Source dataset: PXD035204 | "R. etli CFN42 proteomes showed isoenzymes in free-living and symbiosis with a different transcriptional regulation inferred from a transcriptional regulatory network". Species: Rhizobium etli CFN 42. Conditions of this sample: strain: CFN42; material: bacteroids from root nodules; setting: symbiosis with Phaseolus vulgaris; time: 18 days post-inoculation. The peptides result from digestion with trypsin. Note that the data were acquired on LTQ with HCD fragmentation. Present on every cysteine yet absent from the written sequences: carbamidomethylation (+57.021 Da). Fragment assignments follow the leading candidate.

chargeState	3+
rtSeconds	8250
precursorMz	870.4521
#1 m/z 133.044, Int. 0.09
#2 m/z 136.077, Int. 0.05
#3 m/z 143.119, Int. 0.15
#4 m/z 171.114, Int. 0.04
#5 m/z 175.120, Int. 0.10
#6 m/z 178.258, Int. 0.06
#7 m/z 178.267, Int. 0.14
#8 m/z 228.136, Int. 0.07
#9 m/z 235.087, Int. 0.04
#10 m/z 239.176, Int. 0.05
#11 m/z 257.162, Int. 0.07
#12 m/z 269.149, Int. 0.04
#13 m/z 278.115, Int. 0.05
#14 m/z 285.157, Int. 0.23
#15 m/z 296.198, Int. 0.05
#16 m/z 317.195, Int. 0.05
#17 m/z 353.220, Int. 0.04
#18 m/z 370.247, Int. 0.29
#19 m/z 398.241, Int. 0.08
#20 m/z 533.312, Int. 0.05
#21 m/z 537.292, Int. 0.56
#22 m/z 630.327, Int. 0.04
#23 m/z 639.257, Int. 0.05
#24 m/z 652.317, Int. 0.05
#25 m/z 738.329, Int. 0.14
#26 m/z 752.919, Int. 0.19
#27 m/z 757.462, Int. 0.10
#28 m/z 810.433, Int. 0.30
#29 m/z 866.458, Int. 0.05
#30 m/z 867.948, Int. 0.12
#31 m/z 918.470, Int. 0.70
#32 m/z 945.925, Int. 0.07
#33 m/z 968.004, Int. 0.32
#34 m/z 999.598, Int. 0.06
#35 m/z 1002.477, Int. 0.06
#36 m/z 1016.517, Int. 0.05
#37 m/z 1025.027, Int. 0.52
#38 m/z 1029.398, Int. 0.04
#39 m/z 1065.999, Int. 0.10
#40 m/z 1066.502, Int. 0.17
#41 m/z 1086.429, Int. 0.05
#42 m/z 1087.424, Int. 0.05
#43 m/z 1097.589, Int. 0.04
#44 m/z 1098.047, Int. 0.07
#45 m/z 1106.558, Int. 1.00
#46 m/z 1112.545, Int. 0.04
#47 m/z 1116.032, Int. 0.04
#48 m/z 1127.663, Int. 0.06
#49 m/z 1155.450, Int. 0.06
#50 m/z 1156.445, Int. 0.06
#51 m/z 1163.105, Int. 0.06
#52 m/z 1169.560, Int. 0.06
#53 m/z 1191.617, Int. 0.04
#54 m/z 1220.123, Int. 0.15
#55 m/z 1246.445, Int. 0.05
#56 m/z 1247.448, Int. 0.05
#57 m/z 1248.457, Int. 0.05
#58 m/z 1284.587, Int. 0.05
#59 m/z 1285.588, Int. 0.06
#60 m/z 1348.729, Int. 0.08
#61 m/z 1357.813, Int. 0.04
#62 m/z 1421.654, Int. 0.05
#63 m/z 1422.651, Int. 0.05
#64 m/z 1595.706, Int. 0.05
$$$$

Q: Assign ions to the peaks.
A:
136.08 → imm. Y
143.12 → a2
171.11 → b2
175.12 → y1
228.14 → b3
257.16 → a4
278.12 → int YN
285.16 → b4
317.20 → y3
370.25 → a5
398.24 → b5
752.92 → y14^2
757.46 → y7
810.43 → y15^2
867.95 → y16^2
918.47 → y17^2
968.00 → y18^2
1016.52 → y19-NH3^2
1025.03 → y19^2
1098.05 → y20-NH3^2
1106.56 → y20^2
1163.11 → y21^2
1191.62 → y22^2
1220.12 → y23^2
1348.73 → y13

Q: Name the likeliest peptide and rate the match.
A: GLGGIYNVTDDRPGPPQDVIVEAAR
P(correct): 99%
Another precursor seems to contribute: DAHPM[Oxidation]AVMCGCVGALSAFYHDSTDITDPHQR/4 at m/z 869.63, with y4 537.29, b6 639.26, y5 652.32, b7 738.33, y7 866.46, b9 1029.40, b10 1086.43, y10 1169.56, b11 1246.45, y11 1284.59, y12 1421.65